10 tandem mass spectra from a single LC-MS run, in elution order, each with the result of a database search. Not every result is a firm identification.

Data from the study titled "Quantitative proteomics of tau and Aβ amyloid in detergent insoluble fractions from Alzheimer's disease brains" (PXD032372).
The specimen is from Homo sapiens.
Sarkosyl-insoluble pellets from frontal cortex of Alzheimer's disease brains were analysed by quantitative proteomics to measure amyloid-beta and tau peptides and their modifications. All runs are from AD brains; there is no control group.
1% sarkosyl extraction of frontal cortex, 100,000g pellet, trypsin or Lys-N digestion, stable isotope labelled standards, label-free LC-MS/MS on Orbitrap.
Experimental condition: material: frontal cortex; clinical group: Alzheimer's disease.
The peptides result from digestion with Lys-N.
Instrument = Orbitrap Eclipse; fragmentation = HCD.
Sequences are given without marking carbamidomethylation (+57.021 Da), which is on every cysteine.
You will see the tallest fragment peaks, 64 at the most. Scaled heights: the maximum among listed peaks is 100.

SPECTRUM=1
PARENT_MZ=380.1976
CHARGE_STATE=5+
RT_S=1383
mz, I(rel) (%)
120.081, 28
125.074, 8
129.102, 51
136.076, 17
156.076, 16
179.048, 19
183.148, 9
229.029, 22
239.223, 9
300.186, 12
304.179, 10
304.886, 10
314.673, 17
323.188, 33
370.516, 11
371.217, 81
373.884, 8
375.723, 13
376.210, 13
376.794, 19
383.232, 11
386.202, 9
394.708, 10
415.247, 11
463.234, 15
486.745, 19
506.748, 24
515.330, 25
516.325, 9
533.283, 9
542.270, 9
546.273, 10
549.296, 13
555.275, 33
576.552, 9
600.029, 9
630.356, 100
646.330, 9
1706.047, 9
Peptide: KFRMPQPSSGRESPRH
Conf.: 0.90
Modifications: none | Share of listed intensity explained: 24%
Marked peaks: 120.081 is F immonium, 156.076 is y1, 370.516 is y10 3+, 376.794 is precursor-NH3 5+, 386.202 is b6-NH3 2+, 415.247 is b3-NH3, 463.234 is y8 2+, 506.748 is y9 2+, 546.273 is y10-H2O 2+, 555.275 is y10 2+

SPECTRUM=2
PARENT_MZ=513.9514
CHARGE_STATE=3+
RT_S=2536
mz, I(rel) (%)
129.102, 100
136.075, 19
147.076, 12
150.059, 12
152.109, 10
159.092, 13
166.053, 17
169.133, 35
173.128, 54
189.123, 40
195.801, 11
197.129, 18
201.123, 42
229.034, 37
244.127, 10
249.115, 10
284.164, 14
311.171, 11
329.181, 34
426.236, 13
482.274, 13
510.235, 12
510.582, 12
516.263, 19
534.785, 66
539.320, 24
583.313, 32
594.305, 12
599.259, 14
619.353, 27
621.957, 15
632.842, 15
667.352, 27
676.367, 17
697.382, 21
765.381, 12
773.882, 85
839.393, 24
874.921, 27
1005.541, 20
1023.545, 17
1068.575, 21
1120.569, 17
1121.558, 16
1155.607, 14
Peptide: KAEPLASGKGEPVSLG
Conf.: 0.99
Modifications: none | Share of listed intensity explained: 29%
Marked peaks: 189.123 is y2, 311.171 is b3-H2O, 329.181 is b3, 426.236 is b4, 534.785 is b11 2+, 539.320 is b5, 583.313 is b12 2+, 632.842 is b13 2+, 667.352 is b14-H2O 2+, 676.367 is b14 2+, 697.382 is b7, 1068.575 is b11

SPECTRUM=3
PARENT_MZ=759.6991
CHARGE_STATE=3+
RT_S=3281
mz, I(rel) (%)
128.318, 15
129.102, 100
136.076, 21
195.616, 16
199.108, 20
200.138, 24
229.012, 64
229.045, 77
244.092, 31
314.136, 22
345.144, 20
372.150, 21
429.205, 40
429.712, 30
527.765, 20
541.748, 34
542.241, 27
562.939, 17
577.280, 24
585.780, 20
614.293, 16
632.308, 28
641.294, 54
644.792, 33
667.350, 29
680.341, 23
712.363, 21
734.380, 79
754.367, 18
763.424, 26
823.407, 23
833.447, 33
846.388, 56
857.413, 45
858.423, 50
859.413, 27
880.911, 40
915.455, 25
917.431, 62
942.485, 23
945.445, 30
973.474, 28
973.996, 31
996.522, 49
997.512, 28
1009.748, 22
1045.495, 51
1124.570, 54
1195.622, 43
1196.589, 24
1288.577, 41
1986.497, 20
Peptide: [+42.0106]-TSTGKDGGAQHAQYVGPYRLE
Conf.: 0.90
Modifications: acetylation on the N-terminus | Share of listed intensity explained: 32%
Marked peaks: 136.076 is Y immonium, 314.136 is b3-H2O, 541.748 is b11 2+, 641.294 is b13 2+, 734.380 is y6, 823.407 is y15 2+, 833.447 is y7, 880.911 is y16 2+, 917.431 is a10, 945.445 is b10, 973.474 is y18 2+, 996.522 is y8, 1124.570 is y9, 1195.622 is y10

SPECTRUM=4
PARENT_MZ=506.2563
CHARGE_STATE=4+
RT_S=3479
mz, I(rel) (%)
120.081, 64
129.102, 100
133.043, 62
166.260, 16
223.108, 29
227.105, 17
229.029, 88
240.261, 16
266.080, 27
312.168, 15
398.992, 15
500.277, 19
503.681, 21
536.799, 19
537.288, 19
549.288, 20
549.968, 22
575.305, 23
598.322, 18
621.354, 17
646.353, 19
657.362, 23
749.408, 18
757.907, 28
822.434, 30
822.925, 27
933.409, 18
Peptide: KALADLVHSHIQSNELCS
Conf.: 0.90
Modifications: only the fixed ones | Share of listed intensity explained: 24%
Marked peaks: 133.043 is C(cam) immonium, 266.080 is y2, 536.799 is b10 2+, 657.362 is b12 2+, 757.907 is b14 2+, 822.434 is b15 2+

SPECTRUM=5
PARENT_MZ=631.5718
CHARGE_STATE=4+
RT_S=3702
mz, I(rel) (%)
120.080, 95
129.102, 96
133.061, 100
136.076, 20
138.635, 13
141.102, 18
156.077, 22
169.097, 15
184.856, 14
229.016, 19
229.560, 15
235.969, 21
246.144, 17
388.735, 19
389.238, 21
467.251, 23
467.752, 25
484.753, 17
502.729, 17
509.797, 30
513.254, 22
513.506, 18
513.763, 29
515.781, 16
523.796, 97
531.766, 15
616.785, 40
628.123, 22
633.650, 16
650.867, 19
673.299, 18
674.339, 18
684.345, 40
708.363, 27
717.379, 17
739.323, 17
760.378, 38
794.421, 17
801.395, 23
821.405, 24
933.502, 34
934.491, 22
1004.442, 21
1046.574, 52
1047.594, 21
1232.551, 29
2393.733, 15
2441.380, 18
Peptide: KLRCVFELPAENDKPHDVEIN
Conf.: 0.60
Marked peaks: 120.080 is F immonium, 133.061 is y1, 246.144 is y2, 467.251 is b7 2+, 467.752 is b7 2+ isotope, 523.796 is b8 2+, 933.502 is b7, 1046.574 is b8

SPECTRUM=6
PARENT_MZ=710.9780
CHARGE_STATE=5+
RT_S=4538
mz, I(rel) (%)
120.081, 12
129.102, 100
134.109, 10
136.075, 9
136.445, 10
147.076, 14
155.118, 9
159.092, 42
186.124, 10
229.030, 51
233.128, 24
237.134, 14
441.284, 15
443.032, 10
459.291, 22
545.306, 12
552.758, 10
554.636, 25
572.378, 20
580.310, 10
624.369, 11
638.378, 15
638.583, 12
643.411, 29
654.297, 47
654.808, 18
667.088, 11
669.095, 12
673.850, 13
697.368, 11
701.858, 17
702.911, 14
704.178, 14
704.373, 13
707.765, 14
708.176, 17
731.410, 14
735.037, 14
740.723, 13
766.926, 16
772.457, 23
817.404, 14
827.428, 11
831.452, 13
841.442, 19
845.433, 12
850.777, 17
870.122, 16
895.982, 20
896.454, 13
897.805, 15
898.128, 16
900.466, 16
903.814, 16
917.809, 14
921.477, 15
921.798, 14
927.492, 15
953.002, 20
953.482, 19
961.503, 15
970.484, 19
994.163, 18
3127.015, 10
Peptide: KVLRGVEVTVGHEQEEGGKWPYAGTAEAIKALGA
Conf.: 0.90
Modifications: none | Share of listed intensity explained: 28%
Marked peaks: 136.075 is Y immonium, 147.076 is y2, 159.092 is W immonium, 441.284 is b8 2+, 459.291 is y5, 554.636 is b15 3+, 572.378 is y6, 638.378 is b12 2+, 643.411 is y7, 702.911 is b13 2+, 766.926 is b14 2+, 772.457 is y8, 831.452 is b15 2+, 850.777 is b23 3+, 895.982 is b16 2+, 953.002 is b18 2+

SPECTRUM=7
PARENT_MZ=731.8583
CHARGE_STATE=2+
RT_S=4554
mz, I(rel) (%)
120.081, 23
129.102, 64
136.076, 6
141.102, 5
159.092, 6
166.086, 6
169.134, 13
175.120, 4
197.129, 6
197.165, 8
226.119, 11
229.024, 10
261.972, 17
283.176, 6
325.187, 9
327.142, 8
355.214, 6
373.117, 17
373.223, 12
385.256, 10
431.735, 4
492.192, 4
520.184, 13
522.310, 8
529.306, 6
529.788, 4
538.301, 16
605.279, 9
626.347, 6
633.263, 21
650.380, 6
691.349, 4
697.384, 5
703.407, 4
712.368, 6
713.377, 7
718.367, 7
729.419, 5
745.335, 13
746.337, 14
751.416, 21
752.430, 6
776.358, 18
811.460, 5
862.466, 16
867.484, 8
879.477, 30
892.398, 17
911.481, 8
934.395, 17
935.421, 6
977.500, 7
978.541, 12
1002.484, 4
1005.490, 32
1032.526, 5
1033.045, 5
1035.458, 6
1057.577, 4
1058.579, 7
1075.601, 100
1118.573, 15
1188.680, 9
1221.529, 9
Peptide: KIWTPDTFFHNG
Conf.: 0.90
Modifications: none | Share of listed intensity explained: 12%
Marked peaks: 120.081 is F immonium, 159.092 is W immonium, 327.142 is y3, 529.306 is b4, 934.395 is y8, 1035.458 is y9, 1118.573 is b9-H2O, 1221.529 is y10
Apparently also in the isolation window: KMIPCDFLIPVQTQHPIR [z=3] - 175.120 is y1, 373.223 is b3, 385.256 is y3, 522.310 is y4, 745.335 is b6, 751.416 is y6, 879.477 is y7, 892.398 is b7, 978.541 is y8, 1005.490 is b8, 1075.601 is y9, 1188.680 is y10

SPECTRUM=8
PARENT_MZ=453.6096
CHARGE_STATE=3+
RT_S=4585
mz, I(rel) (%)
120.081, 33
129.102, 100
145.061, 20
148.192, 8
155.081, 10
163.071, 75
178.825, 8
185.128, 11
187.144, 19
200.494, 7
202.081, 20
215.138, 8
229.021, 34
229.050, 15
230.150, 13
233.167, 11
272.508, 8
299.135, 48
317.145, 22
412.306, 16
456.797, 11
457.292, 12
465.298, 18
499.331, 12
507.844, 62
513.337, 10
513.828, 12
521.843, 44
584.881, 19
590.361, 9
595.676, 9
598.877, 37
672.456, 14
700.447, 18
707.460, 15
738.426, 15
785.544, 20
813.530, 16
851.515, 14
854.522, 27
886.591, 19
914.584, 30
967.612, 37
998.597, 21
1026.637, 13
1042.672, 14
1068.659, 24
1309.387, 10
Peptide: KTLFILRGLPGSG
Conf.: 0.90
Modifications: none | Share of listed intensity explained: 37%
Marked peaks: 120.081 is F immonium, 145.061 is y2-H2O, 163.071 is y2, 202.081 is y3-H2O, 230.150 is b2, 299.135 is y4-H2O, 317.145 is y4, 465.298 is b8 2+, 521.843 is b9 2+, 590.361 is b11-NH3 2+, 598.877 is b11 2+, 738.426 is y8-H2O, 851.515 is y9-H2O, 1042.672 is b9

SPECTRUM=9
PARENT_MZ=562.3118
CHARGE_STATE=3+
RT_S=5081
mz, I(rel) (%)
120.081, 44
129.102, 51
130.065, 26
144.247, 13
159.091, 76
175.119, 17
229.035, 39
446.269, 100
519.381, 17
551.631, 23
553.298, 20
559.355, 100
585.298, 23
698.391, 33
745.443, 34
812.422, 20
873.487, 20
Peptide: KNVNELNQWLSALR
Conf.: 0.90
Modifications: none | Share of listed intensity explained: 65%
Marked peaks: 159.091 is W immonium, 175.119 is y1, 446.269 is y4, 559.355 is y5, 585.298 is b5, 698.391 is b6, 745.443 is y6, 812.422 is b7, 873.487 is y7

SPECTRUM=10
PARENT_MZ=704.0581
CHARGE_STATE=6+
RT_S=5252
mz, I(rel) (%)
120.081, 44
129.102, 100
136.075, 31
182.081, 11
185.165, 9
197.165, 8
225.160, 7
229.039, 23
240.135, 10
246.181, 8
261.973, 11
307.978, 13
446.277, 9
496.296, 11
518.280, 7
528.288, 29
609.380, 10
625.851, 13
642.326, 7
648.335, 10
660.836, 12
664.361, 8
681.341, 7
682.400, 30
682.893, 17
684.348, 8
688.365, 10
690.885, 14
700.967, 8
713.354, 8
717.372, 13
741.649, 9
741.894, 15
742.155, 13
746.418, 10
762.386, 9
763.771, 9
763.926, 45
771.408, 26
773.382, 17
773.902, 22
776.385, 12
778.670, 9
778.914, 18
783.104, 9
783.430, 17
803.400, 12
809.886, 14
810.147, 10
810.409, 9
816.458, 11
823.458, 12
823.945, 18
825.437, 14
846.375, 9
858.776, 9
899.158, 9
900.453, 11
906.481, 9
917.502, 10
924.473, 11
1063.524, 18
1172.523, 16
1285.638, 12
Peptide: KQRDPRLNEILYPPLKQEQVQVLIEKYEPNNSLAR
Conf.: 0.90
Modifications: none | Share of listed intensity explained: 36%
Marked peaks: 120.081 is b2-H2O 2+, 136.075 is Y immonium, 240.135 is b2-NH3, 446.277 is y4, 528.288 is b4, 625.851 is b10 2+, 660.836 is y11 2+, 682.400 is b11 2+, 717.372 is y12 2+, 763.926 is b12 2+, 771.408 is y7, 773.902 is y13 2+, 783.104 is b19 3+, 823.458 is y14 2+, 900.453 is y8, 917.502 is b15 2+, 1063.524 is y9